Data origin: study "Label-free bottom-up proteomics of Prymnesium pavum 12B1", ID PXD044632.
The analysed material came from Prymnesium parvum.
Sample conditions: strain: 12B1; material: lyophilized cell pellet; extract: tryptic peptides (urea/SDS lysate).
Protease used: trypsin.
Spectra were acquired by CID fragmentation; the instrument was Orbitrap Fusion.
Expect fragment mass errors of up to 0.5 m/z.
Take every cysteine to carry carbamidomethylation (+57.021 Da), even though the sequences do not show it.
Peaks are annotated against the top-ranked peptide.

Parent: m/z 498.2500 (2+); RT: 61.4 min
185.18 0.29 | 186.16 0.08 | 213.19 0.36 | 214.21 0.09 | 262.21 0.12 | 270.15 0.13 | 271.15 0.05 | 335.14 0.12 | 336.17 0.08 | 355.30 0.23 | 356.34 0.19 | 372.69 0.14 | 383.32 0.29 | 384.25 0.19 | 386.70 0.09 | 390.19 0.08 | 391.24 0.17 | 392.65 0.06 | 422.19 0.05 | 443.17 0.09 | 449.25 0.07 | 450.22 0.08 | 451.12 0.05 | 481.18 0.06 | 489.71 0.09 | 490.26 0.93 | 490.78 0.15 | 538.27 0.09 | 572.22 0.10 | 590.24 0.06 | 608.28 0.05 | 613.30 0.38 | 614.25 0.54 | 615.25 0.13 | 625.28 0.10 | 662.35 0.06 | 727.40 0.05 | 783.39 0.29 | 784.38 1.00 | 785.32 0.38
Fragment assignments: 335.14 y2 +CR; 450.22 y3 +D; 613.30 y4 +Y; 783.39 y6 +GI; 213.19 b2 +VL; 270.15 b3 +G; 383.32 b4 +I; 185.18 a2
Ranking:
- VLGIYDCR - 99%
Calculated mass: 994.4906 Da
Bonds covered: 5 of 7
Species: Prymnesium parvum
Order taken from the database: V1-L2, C7-R8